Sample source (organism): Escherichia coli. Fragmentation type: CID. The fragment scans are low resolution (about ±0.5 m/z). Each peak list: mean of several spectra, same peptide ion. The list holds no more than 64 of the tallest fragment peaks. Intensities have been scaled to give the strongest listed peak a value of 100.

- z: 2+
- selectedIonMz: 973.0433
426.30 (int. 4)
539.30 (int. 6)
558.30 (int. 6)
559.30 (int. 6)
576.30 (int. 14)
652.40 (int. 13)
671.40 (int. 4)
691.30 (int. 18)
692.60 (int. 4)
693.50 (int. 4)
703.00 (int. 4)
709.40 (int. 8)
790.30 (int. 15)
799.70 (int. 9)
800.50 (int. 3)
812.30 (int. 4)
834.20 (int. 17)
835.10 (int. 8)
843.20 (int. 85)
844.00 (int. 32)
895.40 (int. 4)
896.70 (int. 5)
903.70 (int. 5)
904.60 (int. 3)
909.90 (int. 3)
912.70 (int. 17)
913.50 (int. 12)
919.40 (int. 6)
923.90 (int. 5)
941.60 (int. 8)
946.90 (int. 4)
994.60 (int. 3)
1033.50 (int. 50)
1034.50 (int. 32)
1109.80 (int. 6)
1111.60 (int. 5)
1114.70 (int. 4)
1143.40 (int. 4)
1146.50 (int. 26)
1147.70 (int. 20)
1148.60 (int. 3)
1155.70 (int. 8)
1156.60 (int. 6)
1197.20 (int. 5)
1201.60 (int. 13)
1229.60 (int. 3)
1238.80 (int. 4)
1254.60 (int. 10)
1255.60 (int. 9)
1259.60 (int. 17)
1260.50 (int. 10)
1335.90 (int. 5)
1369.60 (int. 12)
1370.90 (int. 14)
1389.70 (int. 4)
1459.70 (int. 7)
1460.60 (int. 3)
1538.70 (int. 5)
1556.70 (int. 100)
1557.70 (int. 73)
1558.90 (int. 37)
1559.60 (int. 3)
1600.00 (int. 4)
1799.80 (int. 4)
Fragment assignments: y14+ at 1556.70, y15++ at 843.20, y14+ isotope at 1557.70, y9+ at 1033.50, y9+ isotope at 1034.50, y10+ at 1146.50, y10+ isotope at 1147.70, y6+ at 691.30, y11+ at 1259.60, y7+ at 790.30, y5+ at 576.30, b12+ at 1369.60, b11+ at 1254.60, y11+ isotope at 1260.50, b11+ isotope at 1255.60, b10+ at 1155.70, y13+ at 1459.70, b5-H2O+ at 539.30, y5-H2O+ at 558.30, b10+ isotope at 1156.60, y14-H2O+ at 1538.70, b8-NH3+ at 895.40, y13+ isotope at 1460.60
ID: FIKPAELLGWVDQTSLK [0.99]
Formula: C92H145N21O25
Matched intensity: 63%
Protein match: Ubiquinone biosynthesis O-methyltransferase (ubiG, P17993)
Protein's organism: Escherichia coli
Order not shown by the fragments: F1-I2, A5-E6, G9-W10, Q13-K17